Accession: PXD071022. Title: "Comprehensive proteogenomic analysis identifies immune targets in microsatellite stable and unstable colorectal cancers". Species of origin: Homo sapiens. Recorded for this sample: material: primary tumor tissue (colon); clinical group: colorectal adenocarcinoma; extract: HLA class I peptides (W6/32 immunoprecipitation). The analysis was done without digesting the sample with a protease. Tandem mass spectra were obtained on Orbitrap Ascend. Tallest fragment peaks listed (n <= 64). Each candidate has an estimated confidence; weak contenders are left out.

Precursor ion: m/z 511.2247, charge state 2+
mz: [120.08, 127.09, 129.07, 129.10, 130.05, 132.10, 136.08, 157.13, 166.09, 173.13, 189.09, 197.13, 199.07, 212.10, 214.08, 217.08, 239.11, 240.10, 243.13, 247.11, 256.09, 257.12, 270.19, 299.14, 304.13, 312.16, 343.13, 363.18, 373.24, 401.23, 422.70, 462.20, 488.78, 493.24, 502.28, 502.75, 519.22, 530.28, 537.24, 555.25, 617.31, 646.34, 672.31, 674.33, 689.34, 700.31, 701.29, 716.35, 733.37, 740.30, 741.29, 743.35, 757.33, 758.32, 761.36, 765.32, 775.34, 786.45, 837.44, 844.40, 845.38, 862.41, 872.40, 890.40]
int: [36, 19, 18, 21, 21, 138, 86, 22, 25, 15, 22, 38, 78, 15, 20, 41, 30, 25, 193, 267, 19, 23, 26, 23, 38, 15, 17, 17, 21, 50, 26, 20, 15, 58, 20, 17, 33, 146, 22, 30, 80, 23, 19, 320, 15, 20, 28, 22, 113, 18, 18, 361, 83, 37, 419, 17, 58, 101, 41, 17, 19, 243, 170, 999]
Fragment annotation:
y2 247.11
b8 872.40
imm(Y) 136.08
b7-H2O 757.33
b7 775.34
y3 304.13
b7-NH3 758.32
b5 555.25
b2-H2O 239.11
b6-NH3 701.29
b2-NH3 240.10
b2 257.12
b5-H2O 537.24
b6-H2O 700.31
y7 765.32
a8 844.40
Best hit: QQPSNYGPM
Confidence: firm
Mods: none
Formula: C43H64N12O15S
Theoretical neutral mass: 1020.4335 Da
Precursor mass error: +1.3 ppm
Intensity explained: 19%
Organism: Homo sapiens
Neutral mass: 1020.435 Da
Order not fixed by the main ion series: P3-N5
Probable second peptide in the scan: RIMESGSEL/2 at m/z 511.25, with y1 132.10, b2 270.19, b3 401.23, b4 530.28, b5 617.31, b6 674.33, b7 761.36, b8 890.40